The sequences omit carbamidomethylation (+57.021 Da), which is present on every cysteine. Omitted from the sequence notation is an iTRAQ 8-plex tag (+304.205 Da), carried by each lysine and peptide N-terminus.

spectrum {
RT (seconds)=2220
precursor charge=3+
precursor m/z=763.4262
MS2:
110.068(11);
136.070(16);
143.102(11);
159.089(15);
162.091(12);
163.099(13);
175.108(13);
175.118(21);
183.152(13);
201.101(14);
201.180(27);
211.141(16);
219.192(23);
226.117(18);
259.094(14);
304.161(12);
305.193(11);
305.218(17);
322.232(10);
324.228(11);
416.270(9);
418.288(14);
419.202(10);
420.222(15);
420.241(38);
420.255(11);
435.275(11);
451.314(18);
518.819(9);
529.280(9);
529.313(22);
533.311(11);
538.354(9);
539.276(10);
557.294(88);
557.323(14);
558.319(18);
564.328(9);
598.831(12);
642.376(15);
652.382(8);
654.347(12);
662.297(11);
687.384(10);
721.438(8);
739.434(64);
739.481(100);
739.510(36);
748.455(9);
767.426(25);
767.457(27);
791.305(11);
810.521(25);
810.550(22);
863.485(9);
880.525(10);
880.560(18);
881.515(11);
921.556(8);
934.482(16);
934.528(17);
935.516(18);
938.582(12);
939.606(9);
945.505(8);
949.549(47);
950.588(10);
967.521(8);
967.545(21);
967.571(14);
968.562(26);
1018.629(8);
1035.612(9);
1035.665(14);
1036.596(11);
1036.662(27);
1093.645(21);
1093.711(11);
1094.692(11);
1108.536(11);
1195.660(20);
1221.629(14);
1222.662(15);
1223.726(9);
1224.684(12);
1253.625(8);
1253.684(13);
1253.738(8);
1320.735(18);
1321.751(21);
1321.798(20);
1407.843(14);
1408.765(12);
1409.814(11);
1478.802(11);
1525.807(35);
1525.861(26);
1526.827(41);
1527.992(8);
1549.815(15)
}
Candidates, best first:
#1 DHPIISPMGPQ[Deamidated]APLLAGLR, 0.60
#2 DHPIISPMGPQAPLLAGLR via the M+1 peak, 0.10
#3 another sequence or form, 0.30
Deamidation and a 13C precursor both add about 1 Da.
Neutral mass: 2287.257 Da
Peak labels (first sequence):
175.12,y1
416.27,y4
739.48,y7
810.52,y8
1036.60,y10
518.82,y10++
1093.65,y11
1224.68,y12
1321.75,y13
1408.77,y14
420.24,b1
557.29,b2
654.35,b3
767.43,b4
880.53,b5
967.55,b6
1195.66,b8
1549.82,b12
949.55,b6-H2O
529.31,a2
324.23,int. PII

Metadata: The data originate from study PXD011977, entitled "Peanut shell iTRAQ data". The biological source of the sample is Arachis hypogaea. The sample: run type: fraction series; material: shell; extract: high-pH reversed-phase peptide fraction; itraq channels: mixed treatment conditions. Protease used: trypsin. MS/MS acquired on TripleTOF 5600.